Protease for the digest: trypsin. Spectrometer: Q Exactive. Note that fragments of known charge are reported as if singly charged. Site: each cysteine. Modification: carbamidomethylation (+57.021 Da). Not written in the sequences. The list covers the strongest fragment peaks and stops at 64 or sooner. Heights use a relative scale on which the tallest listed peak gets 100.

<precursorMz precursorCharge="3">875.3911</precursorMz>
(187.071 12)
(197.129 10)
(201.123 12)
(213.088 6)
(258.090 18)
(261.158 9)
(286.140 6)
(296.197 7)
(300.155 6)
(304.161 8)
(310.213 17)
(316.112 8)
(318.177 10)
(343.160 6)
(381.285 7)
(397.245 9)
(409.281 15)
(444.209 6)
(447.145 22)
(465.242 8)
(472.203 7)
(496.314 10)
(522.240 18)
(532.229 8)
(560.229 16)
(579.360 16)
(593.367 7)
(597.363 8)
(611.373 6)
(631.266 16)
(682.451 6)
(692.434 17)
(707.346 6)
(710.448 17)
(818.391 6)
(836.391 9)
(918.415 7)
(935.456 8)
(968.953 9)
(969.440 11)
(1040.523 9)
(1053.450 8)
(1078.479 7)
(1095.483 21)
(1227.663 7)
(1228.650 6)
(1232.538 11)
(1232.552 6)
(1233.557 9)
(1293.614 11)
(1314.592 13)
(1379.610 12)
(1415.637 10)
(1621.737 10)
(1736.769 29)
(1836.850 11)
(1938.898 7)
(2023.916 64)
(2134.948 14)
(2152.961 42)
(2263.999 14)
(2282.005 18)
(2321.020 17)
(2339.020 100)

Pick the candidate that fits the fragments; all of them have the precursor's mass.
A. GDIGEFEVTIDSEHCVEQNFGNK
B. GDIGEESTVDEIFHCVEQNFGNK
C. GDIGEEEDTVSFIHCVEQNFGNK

B, that is, GDIGEESTVDEIFHCVEQNFGNK. Matched b and y fragment ions: 14 for A, 20 for B and 15 for C.

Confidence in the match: 99%
Peak labels:
- GE internal, 187.071
- TV internal, 201.123
- y2, 261.158
- b3, 286.140
- IGE internal, 300.155
- GEE internal, 316.112
- y3, 318.177
- b4, 343.160
- a5, 444.209
- y4, 465.242
- b5, 472.203
- y6, 707.346
- y7-H2O, 818.391
- y7, 836.391
- y15++, 918.415
- y8, 935.456
- y16++, 968.953
- y9, 1095.483
- y10, 1232.552
- y10 13C, 1233.557
- y11, 1379.610
- y13, 1621.737
- y14, 1736.769
- y17, 2023.916
- y18-H2O, 2134.948
- y18, 2152.961
- y19-H2O, 2263.999
- y19, 2282.005
- y20-H2O, 2321.020
- y20, 2339.020